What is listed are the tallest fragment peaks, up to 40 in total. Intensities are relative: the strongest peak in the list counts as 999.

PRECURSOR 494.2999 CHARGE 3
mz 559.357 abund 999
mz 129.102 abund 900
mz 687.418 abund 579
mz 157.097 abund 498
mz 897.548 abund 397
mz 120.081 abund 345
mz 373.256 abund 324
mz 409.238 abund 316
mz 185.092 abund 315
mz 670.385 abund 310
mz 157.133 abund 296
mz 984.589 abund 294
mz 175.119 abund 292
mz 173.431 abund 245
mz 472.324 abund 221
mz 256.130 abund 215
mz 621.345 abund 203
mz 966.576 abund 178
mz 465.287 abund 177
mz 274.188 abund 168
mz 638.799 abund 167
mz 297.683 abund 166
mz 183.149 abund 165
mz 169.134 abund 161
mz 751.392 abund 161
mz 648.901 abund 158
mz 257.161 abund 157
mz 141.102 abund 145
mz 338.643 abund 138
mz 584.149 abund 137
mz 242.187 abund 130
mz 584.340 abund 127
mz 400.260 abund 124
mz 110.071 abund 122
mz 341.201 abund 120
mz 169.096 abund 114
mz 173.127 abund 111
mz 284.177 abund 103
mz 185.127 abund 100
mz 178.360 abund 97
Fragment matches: 141.10 (int PA-CO) | 157.10 (a(2)) | 157.13 (int AL-CO) | 169.10 (int PA) | 175.12 (y(1)) | 185.09 (b(2)) | 185.13 (int AL) | 242.19 (int LK) | 256.13 (b(3)) | 257.16 (y(2)-NH3) | 274.19 (y(2)) | 341.20 (b(7)^2) | 373.26 (y(3)) | 465.29 (y(13)^3) | 472.32 (y(4)) | 559.36 (y(5)) | 584.34 (b(6)) | 648.90 (y(12)^2) | 670.39 (y(6)-NH3) | 687.42 (y(6)) | 897.55 (y(8)) | 966.58 (y(9)-H2O) | 984.59 (y(9))
Proposed sequence: SPALKSPLQSVVVR
Assignment confidence: almost certain
Lower-ranked matches: n/a
Modifications: none
Theoretical neutral mass: 1479.8773 Da
Share of listed intensity explained: 63%
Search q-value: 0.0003
Protein: Thyroid hormone receptor-associated protein 3 (THRAP3, Q9Y2W1)
Location: 248-261
Precursor neutral mass: 1479.878 Da

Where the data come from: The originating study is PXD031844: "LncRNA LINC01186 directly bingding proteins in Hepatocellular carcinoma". Sample origin: Homo sapiens. RNA pulldown from HepG2 lysate with biotinylated LINC01186 or EGFP RNA; SDS-PAGE, Coomassie staining, in-gel trypsin digestion, ZipTip C18 cleanup; LC-MS/MS on Orbitrap Fusion; Proteome Discoverer 2.1 search. The sample: strain: HepG2; material: cell lysate; extract: RNA pulldown, in-gel tryptic digest. Digestion: trypsin. How were the spectra acquired? On Orbitrap Fusion, using HCD.